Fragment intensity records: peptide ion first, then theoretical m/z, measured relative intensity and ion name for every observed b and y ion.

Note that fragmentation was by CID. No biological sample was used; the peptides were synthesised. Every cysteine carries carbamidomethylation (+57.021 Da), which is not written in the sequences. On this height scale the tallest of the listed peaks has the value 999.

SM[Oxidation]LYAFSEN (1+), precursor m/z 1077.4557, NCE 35
348.16 30 b3
496.20 90 y4
511.22 50 b4
567.24 190 y5
582.26 180 b5
729.33 609 b6
730.30 200 y6
816.36 250 b7
843.39 170 y7
945.40 999 b8

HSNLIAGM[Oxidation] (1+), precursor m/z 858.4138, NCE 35
294.11 40 y3
339.14 70 b3
407.20 40 y4
452.23 330 b4
520.28 80 y5
565.31 999 b5
634.32 120 y6
636.35 869 b6
693.37 579 b7
721.35 70 y7

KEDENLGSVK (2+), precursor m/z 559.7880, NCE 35
246.18 60 y2
258.14 50 b2
333.21 90 y3
373.17 180 b3
373.71 10 y7++
390.23 180 y4
431.22 10 y8++
437.20 20 b8++
486.74 10 b9++
495.74 40 y9++
502.21 180 b4
503.32 200 y5
616.26 40 b5
617.36 220 y6
729.34 60 b6
746.40 400 y7
786.36 70 b7
861.43 889 y8
873.39 160 b8
972.46 490 b9
990.47 999 y9

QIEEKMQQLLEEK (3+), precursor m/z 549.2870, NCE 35
242.15 51 b2
259.64 128 y4++
276.16 384 y2
316.19 51 y5++
371.19 77 b3
380.19 51 b6++
405.20 102 y3
444.25 102 y7++
500.24 205 b4
509.77 154 y8++
518.28 435 y4
564.79 51 b9++
573.81 230 y9++
621.33 77 b10++
628.33 26 b5
631.37 307 y5
638.33 666 y10++
685.85 461 b11++
702.86 999 y11++
750.37 77 b12++
759.37 307 b6
887.48 51 y7

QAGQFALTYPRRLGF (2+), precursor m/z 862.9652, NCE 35
257.12 15 b3
385.18 15 b4
492.29 164 y4
532.25 30 b5
561.82 30 y9++
597.34 104 y10++
603.29 30 b6
617.32 15 b11++
648.39 30 y5
670.88 75 y11++
695.37 194 b12++
716.37 239 b7
734.91 75 y12++
745.45 179 y6
751.91 75 b13++
763.42 343 y13++
780.43 999 b14++
798.94 60 y14++
817.42 75 b8
908.51 104 y7
980.48 30 b9
1009.56 89 y8
1077.54 15 b10
1122.64 60 y9
1193.68 60 y10
1233.64 75 b11
1340.75 30 y11

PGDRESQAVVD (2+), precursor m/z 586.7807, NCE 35
233.11 60 y2
270.11 20 b3
385.68 30 b7++
403.22 20 y4
421.19 270 b8++
426.21 20 b4
470.73 999 b9++
520.26 759 b10++
555.25 20 b5
642.28 10 b6
770.34 40 b7
841.38 100 b8
940.45 270 b9

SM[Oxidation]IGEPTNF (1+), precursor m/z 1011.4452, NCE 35
381.18 20 y3
478.23 999 y4
534.22 170 b5
607.27 40 y5
631.28 30 b6
664.29 90 y6
732.32 120 b7
777.38 230 y7
846.37 240 b8

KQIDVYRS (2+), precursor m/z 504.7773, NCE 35
257.16 75 b2
262.15 45 y2
370.24 89 b3
425.21 209 y3
440.73 60 y7++
452.26 179 b7++
485.27 194 b4
524.28 388 y4
584.34 60 b5
639.31 432 y5
747.40 15 b6
752.39 910 y6
880.45 999 y7

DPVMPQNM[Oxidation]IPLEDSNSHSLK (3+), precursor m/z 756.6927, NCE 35
312.16 80 b3
443.20 80 b4
444.21 20 y8++
613.80 60 y11++
800.89 20 y14++
864.91 10 y15++
913.44 999 y16++
929.39 10 b8
978.96 270 y17++
1016.46 10 y9
1028.50 30 y18++
1042.47 20 b9
1226.60 50 y11

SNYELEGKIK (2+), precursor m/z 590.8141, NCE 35
202.08 230 b2
260.20 180 y2
344.22 20 y6++
365.15 200 b3
388.29 60 y3
408.74 40 y7++
445.31 430 y4
461.22 80 b8++
490.28 809 y8++
494.19 220 b4
517.76 310 b9++
547.30 330 y9++
574.36 789 y5
607.27 90 b5
687.44 999 y6
736.31 140 b6
793.34 60 b7
816.48 779 y7
921.43 200 b8
979.55 799 y8
1034.52 509 b9

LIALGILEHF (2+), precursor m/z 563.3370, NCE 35
227.18 240 b2
298.21 290 b3
303.15 60 y2
358.19 10 y6++
411.30 210 b4
414.73 10 y7++
432.19 190 y3
450.25 80 y8++
468.32 140 b5
480.80 300 b9++
506.79 80 y9++
545.27 519 y4
581.40 170 b6
658.36 140 y5
694.49 150 b7
715.38 749 y6
823.53 330 b8
828.46 250 y7
899.50 999 y8
960.59 80 b9
1012.58 20 y9

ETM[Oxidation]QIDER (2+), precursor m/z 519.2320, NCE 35
175.12 118 y1
304.16 215 y2
378.13 20 b3
404.19 255 y6++
419.19 999 y3
454.71 20 y7++
532.27 274 y4
619.28 39 b5
660.33 294 y5
807.37 39 y6
863.35 78 b7

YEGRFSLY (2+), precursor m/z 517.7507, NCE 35
182.08 330 y1
293.11 330 b2
295.17 130 y2
370.67 10 b6++
382.20 20 y3
427.21 310 b7++
436.22 30 y7++
506.24 90 b4
529.27 30 y4
653.30 70 b5
685.37 20 y5
740.34 180 b6
742.39 959 y6
853.42 999 b7
871.43 100 y7